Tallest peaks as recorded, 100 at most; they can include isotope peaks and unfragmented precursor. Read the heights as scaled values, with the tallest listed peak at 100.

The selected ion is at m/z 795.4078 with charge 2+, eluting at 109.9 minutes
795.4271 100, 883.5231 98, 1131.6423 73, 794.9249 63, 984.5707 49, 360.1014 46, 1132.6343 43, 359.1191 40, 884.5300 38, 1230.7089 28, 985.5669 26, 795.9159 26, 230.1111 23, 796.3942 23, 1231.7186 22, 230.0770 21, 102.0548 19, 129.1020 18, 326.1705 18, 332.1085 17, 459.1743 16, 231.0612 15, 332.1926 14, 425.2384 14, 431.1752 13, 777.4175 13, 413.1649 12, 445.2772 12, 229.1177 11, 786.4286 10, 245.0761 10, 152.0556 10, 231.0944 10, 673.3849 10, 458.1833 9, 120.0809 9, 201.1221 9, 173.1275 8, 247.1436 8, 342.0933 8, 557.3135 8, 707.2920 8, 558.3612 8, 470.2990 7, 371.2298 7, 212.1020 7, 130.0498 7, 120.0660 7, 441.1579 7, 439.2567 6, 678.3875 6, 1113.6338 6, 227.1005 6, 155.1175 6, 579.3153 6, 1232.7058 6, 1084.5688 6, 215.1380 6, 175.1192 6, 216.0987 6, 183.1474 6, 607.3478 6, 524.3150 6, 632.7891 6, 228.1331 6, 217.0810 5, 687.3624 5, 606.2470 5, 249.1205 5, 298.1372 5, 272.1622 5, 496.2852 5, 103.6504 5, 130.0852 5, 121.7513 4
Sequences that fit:
- DN(deam)EVFTPIDLINAK - confident
PTMs: deamidation on N2; Calculated mass: 1588.7985 Da; Share of listed intensity explained: 54%; Observed mass: 1588.801 Da; Stretches of unproven order: D1-N2, P7-I8, N12-K14
Peak annotations: 102.0548 [imm E], 120.0809 [imm F], 129.1020 [y(1)-H2O], 130.0852 [y(1)-NH3], 201.1221 [y(2)-NH3], 217.0810 [int. N(deam)E-CO], 228.1331 [int. IN], 229.1177 [int. EV], 231.0612 [b(2)], 245.0761 [int. N(deam)E], 247.1436 [int. VF], 326.1705 [int. PID], 332.1085 [a(3)], 332.1926 [y(3)], 342.0933 [b(3)-H2O], 360.1014 [b(3)], 431.1752 [a(4)], 439.2567 [int. PIDL], 441.1579 [b(4)-H2O], 445.2772 [y(4)], 459.1743 [b(4)], 557.3135 [y(10)-H2O++], 558.3612 [y(5)], 606.2470 [b(5)], 607.3478 [y(11)-NH3++], 673.3849 [y(6)], 707.2920 [b(6)], 883.5231 [y(8)], 884.5300 [y(8) M+1], 984.5707 [y(9)], 985.5669 [y(9) M+1], 1113.6338 [y(10)-H2O], 1131.6423 [y(10)], 1230.7089 [y(11)], 1231.7186 [y(11) M+1]

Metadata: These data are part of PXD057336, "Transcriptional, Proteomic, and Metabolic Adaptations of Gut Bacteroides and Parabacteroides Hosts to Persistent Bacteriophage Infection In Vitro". The enzyme used for digestion was trypsin. Instrument and fragmentation method: Orbitrap Exploris 480, HCD.